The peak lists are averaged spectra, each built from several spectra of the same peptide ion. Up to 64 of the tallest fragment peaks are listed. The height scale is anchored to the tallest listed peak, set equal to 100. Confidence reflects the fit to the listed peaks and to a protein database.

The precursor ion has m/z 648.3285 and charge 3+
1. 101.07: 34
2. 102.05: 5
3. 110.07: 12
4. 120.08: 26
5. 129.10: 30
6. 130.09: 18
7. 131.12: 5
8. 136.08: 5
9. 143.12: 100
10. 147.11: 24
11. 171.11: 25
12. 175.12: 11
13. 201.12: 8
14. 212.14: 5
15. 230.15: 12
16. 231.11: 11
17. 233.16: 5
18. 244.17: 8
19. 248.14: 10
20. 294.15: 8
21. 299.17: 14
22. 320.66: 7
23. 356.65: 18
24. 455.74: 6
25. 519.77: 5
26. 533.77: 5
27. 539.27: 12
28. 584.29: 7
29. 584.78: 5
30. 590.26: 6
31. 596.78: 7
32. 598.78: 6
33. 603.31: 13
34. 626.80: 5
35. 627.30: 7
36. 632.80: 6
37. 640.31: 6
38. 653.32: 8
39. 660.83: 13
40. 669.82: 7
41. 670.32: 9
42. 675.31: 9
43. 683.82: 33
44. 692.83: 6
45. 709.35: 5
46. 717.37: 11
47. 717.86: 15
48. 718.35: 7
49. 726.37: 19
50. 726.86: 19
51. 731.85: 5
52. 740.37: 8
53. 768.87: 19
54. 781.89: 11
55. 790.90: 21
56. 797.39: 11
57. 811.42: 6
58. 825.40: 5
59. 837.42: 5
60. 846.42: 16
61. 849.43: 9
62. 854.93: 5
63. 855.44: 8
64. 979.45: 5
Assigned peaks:
147.11	y1
294.15	y2
692.83	y12^2+
171.11	b2
299.17	b3
129.10	y1-H2O
130.09	y1-NH3
230.15	y2-CH4SO
660.83	y12-CH4SO^2+
683.82	y12-H2O^2+
740.37	y13-H2O^2+
143.12	a2
101.07	imm(Q)
102.05	imm(E)
120.08	imm(F)
Ranked matches:
1) GLQFLDLIQEGNIGLM(ox)K with a potassium ion in place of a proton (+37.956 Da); the site is not settled: 90%
Protein: RNA polymerase sigma factor RpoD (rpoD, P00579)
Residues: 398-414

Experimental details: organism=Escherichia coli. Ions fragmented via HCD.